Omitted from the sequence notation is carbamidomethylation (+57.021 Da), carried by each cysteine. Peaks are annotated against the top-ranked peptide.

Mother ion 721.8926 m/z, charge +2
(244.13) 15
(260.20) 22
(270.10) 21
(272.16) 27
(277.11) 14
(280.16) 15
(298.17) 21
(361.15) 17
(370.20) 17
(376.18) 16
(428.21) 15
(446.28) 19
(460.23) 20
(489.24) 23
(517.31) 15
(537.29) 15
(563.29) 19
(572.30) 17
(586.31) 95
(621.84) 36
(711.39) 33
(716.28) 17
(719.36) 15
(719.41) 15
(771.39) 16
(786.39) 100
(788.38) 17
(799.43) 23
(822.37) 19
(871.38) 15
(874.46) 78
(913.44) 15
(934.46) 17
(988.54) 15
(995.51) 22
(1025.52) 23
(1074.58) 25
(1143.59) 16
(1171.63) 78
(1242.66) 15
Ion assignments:
* 260.20 = y2 +IK
* 446.28 = y3 +W
* 517.31 = y4 +A
* 711.39 = y6 +GH
* 874.46 = y7 +Y
* 1074.58 = y9 +SI
* 1171.63 = y10 +P
* 586.31 = y10++
* 1242.66 = y11 +A
* 621.84 = y11++
* 272.16 = b3 +SLA
* 771.39 = b8-H2O
* 280.16 = internal-PSI-H2O
* 298.17 = internal-PSI
Matches:
1. SLAPSIYGHAWIK (0.99)
PTMs: none
Elemental formula: C69H103N17O17
Calculated monoisotopic mass: 1441.7718 Da
Mass error: -0.8 ppm
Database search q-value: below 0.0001
Observed mass: 1441.771 Da
Order taken from the database: S1-L2, S5-I6, G8-H9, I12-K13

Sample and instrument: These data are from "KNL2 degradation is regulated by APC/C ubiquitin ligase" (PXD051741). Taxon: Arabidopsis thaliana. Conditions of this sample: extract: IgG bead affinity purification, in-gel tryptic digest. Enzyme used for proteolysis: trypsin. What were the spectra measured on? maXis.